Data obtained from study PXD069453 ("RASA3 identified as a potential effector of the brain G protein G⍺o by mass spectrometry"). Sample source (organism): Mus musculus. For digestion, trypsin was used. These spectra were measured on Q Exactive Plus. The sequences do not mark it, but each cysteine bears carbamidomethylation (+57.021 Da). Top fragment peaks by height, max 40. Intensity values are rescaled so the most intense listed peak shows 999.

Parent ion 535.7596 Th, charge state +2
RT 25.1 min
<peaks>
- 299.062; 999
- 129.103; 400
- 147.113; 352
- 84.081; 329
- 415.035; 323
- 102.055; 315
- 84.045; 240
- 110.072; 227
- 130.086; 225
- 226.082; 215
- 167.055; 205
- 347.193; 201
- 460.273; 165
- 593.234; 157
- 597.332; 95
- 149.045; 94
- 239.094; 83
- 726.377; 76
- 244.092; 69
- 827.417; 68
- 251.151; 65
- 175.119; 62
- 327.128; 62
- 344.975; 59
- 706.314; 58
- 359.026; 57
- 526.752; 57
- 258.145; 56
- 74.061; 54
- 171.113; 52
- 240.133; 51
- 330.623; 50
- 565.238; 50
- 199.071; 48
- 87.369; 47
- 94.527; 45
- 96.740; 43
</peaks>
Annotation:
74.061,immonium T
84.045,immonium E-H2O
84.081,immonium K-NH3
102.055,a1
110.072,immonium H
129.103,y1-H2O
130.086,y1-NH3
147.113,y1
226.082,b2-H2O
244.092,b2
251.151,internal HL
258.145,y2-H2O
327.128,b3-H2O
347.193,y3
460.273,y4
526.752,p-H2O^2
593.234,b5-H2O
597.332,y5
706.314,b6-H2O
726.377,y6
827.417,y7
Candidates, best first:
* ENTEHLAEK, 99%
Modifications: none
Calculated mass: 1069.5040 Da
Mass error: +0.6 ppm
Cleavages seen: 6 of 8
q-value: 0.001
Protein match: Centrosomal protein of 170 kDa protein B (Cep170b, Q80U49)
Measured neutral mass: 1069.505 Da